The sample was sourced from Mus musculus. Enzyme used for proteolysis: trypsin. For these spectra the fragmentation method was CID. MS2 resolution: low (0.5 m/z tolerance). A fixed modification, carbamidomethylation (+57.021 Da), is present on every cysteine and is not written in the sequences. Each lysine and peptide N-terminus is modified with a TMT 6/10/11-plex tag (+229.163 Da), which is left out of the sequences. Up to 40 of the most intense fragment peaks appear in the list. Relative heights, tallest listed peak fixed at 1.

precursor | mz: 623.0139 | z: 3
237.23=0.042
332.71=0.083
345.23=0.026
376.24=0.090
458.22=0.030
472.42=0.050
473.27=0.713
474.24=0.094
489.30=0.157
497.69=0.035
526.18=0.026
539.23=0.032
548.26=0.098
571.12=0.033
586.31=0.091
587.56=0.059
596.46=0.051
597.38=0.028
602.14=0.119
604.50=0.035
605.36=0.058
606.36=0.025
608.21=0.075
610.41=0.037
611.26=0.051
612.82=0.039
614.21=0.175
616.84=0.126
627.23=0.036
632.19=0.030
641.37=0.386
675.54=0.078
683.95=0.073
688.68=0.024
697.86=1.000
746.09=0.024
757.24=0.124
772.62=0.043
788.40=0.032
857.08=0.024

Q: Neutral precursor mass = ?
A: Applying (m/z − 1.00728) × 3 yields 1866.020 Da.

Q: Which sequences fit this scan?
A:
1) RYDGSWTWLPK (confidence 99%)

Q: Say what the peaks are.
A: b3^2 (332.71) | y1 (376.24) | y2 (473.27) | y2 13C (474.24) | b6^2 (497.69) | b7^2 (548.26) | y3 (586.31) | y8^2 (602.14) | b8^2 (641.37) | b9^2 (697.86) | y4 (772.62)

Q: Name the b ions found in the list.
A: b3, b6, b7, b8 and b9.

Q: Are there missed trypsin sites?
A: n = 1; after R1.